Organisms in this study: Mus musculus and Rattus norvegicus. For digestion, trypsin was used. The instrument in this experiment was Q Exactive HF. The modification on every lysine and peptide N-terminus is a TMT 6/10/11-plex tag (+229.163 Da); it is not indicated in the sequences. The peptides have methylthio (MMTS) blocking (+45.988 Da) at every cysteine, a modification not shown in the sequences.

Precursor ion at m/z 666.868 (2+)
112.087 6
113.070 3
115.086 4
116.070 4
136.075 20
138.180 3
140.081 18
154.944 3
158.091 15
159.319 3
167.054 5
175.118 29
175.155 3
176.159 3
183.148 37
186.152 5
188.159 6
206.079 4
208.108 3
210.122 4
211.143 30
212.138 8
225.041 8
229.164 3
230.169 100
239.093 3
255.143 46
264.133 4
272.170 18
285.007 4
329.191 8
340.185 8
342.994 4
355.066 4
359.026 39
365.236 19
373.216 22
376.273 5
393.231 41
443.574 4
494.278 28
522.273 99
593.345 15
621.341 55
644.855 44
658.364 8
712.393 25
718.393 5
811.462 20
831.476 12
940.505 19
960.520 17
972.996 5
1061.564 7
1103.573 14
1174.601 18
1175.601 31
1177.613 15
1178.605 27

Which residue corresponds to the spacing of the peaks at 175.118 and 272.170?
Observed 97.052, residue mass 97.053, matched to proline (P).

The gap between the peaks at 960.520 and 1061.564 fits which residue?
The match is threonine (T): gap 101.044, residue mass 101.048.

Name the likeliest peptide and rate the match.
* YEVPLETPR, probability 99%

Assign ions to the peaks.
immonium R-NH3 = 112.087; immonium Y = 136.075; y1-NH3 = 158.091; y1 = 175.118; int. PL-CO = 183.148; int. PL = 211.143; whole tag = 230.169; y2-NH3 = 255.143; y2 = 272.170; int. PLE = 340.185; a1 = 365.236; y3 = 373.216; b1 = 393.231; a2 = 494.278; b2 = 522.273; a3 = 593.345; b3 = 621.341; y6 = 712.393; b4 = 718.393; y7 = 811.462; b5 = 831.476; y8 = 940.505; b6 = 960.520; b7 = 1061.564

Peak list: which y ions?
y1, y2, y3, y6, y7 and y8.

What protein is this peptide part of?
Lysosomal alpha-glucosidase (Gaa, P70699, Mus musculus), residues 191 to 199 (shared; other genes: 1).

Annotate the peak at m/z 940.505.
m/z 940.505 is assigned as y8, that is, the last 8 residues (EVPLETPR), charge 1+.